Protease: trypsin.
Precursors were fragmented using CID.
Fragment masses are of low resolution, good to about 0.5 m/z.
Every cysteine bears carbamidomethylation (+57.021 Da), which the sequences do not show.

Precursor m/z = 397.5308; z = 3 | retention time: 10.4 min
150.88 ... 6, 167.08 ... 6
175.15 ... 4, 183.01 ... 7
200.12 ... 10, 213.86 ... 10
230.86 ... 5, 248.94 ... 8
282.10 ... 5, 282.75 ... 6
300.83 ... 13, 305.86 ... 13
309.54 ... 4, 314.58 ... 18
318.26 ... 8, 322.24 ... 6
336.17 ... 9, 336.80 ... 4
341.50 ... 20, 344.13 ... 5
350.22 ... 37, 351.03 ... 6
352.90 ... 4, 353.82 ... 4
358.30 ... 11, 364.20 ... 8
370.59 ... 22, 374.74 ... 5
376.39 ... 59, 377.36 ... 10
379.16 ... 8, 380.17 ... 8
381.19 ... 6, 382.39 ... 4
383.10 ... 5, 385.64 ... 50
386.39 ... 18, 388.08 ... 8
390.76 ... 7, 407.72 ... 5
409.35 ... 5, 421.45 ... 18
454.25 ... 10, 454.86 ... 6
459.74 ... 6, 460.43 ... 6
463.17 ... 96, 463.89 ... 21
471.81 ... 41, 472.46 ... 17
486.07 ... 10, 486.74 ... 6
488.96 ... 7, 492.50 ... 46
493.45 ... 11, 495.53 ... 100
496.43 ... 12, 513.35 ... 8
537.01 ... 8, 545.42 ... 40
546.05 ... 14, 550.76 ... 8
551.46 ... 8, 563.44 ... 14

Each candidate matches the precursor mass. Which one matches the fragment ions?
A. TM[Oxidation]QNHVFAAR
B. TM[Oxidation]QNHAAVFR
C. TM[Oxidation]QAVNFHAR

Choice B (TM[Oxidation]QNHAAVFR). How many b and y ions does each candidate match? 12 for A, 15 for B and 8 for C.

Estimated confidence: very strong, 99%
Marked peaks:
421.45,y3+
492.50,y4+
563.44,y5+
471.81,y8++
545.42,y9++
350.22,b6++
385.64,b7++
493.45,y4+ iso1